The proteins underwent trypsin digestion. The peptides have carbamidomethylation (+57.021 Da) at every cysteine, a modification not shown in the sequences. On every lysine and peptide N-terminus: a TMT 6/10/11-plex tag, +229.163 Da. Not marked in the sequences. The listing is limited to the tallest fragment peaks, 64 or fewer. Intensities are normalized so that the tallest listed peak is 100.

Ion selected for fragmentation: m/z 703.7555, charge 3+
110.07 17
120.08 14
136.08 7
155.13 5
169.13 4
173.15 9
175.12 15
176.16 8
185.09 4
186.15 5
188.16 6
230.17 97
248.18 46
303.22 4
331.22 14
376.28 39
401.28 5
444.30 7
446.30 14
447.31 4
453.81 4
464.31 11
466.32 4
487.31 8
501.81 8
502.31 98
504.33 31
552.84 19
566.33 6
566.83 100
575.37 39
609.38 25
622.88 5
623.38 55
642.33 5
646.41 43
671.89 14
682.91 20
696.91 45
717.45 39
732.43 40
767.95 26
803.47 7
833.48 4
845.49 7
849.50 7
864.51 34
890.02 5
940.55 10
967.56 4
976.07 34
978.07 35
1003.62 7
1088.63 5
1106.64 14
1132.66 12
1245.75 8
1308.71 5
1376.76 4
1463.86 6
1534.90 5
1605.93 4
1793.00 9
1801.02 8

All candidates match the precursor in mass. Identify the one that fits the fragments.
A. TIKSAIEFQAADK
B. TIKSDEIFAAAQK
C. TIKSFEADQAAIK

B, sequence TIKSDEIFAAAQK.

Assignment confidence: secure, 99%
Peak assignments: 120.08 F immonium, 230.17 cleaved tag, 303.22 a1, 331.22 b1, 376.28 y1, 401.28 b3²⁺, 444.30 b2, 487.31 y2-NH3, 502.31 b5²⁺, 504.33 y2, 566.83 b6²⁺, 575.37 y3, 623.38 b7²⁺, 646.41 y4, 696.91 b8²⁺, 717.45 y5, 732.43 b9²⁺, 767.95 b10²⁺, 803.47 b11²⁺, 833.48 y11²⁺, 864.51 y6, 890.02 y12²⁺, 1003.62 b5, 1088.63 y8-H2O, 1106.64 y8, 1132.66 b6, 1245.75 b7, 1308.71 y10, 1463.86 b9, 1534.90 b10, 1605.93 b11